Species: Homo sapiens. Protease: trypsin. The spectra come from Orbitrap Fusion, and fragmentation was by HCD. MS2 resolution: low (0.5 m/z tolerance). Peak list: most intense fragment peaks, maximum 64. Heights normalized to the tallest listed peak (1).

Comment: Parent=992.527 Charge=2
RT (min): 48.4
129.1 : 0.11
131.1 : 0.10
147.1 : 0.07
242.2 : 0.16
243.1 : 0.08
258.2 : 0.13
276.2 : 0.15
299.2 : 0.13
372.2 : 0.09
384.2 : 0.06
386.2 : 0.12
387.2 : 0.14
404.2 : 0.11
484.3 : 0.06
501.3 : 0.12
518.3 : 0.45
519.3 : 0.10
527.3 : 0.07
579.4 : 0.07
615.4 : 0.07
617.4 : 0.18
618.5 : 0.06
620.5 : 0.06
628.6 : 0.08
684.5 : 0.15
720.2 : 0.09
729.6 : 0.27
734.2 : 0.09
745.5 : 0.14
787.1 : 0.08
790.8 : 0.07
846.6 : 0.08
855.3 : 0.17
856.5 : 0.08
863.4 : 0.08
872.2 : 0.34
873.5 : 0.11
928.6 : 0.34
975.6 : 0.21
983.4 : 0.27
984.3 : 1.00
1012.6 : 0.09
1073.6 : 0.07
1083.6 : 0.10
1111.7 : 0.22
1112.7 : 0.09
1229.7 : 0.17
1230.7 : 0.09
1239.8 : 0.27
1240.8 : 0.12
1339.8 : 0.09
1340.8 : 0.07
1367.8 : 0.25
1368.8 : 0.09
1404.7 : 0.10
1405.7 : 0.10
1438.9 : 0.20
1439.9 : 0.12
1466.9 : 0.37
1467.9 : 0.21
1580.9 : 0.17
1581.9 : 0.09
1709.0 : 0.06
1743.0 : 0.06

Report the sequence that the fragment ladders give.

Precursor at m/z 992.527 and 2+, hence neutral mass 1983.039 Da.

From the C-terminus, the y series, with water plus one proton (19.018) as its origin:
y1 147.1: +128.1 = K/Q
y2 276.2: +129.1 = E
y3 404.2: +128.0 = K/Q
y4 518.3: +114.1 = N
y5 617.4: +99.1 = V
y6 745.5: +128.1 = K/Q
y7 873.5: +128.0 = K/Q
y9 1073.6: +200.1 = possibly A + E, or C + P, or L/I + S, or T + V (order not shown)
y10 1229.7: +156.1 = R
y? 1743.0: +513.3 = a gap (residues unknown)
Subtracting the last y ion from MH+: 241.0 = possibly K/Q + L/I (order not shown)

b fragments, read from the N-terminus, starting with one proton (1.007):
b2 242.2: +241.2 = possibly K/Q + L/I (order not shown)
b3 299.2: +57.0 = G
b5 527.3: +228.1 = possibly D + L/I, or E + V, or M + P, or N + N (order not shown)
b? 1012.6: +485.3 = a gap (residues unknown)
b? 1111.7: +99.1 = V
b? 1239.8: +128.1 = K/Q
b? 1367.8: +128.0 = K/Q
b? 1466.9: +99.1 = V
b? 1580.9: +114.0 = N
b? 1709.0: +128.1 = K/Q
MH+ - H2O - last b ion: 257.0 = possibly A + W, or E + K/Q, or R + T (order not shown)

Between the cleavages of b 527.3 and y 1229.7, by the precursor mass: 228.1 = possibly D + L/I, or E + V, or M + P, or N + N (order not shown)
Between the cleavages of b 1012.6 and y 1073.6, by the precursor mass: 101.1 = T

Result: [241.2]G[228.1][228.1]RTV(K/Q)(K/Q)VN(K/Q)E(K/Q), incomplete where a mass is shown.

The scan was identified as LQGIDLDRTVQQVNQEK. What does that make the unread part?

LQ weighs 241.143, for the gap of 241.2.
ID weighs 228.111, for the gap of 228.1.
LD weighs 228.111, for the gap of 228.1.
Its calculated mass is 1983.039 Da, and the precursor gives 1983.039.

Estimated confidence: 99%
Ions assigned: y4 (518.3) | b13 (1466.9) | y15^2 (872.2) | y12^2 (729.6) | precursor-H2O^2 (983.4) | b11 (1239.8) | b12 (1367.8) | b10 (1111.7) | b13 iso1 (1467.9) | a13 (1438.9) | y5 (617.4) | y10 (1229.7) | b14 (1580.9) | b2 (242.2) | b12^2 (684.5) | y2 (276.2) | y3-NH3 (387.2) | y6 (745.5) | y2-H2O (258.2) | b3 (299.2) | y4-NH3 (501.3) | b11 iso1 (1240.8) | y3-H2O (386.2) | y7 (873.5) | y1-H2O (129.1) | y3 (404.2) | y4 iso1 (519.3) | b13^2 (734.2) | y10 iso1 (1230.7) | a12 (1339.8) | b14 iso1 (1581.9) | b12 iso1 (1368.8) | b10 iso1 (1112.7) | b9 (1012.6) | y13^2 (787.1) | b5 (527.3) | y1 (147.1) | y9 (1073.6) | y10^2 (615.4) | a4 (384.2) | b11^2 (620.5) | b15 (1709.0) | y15 (1743.0) | y5 iso1 (618.5)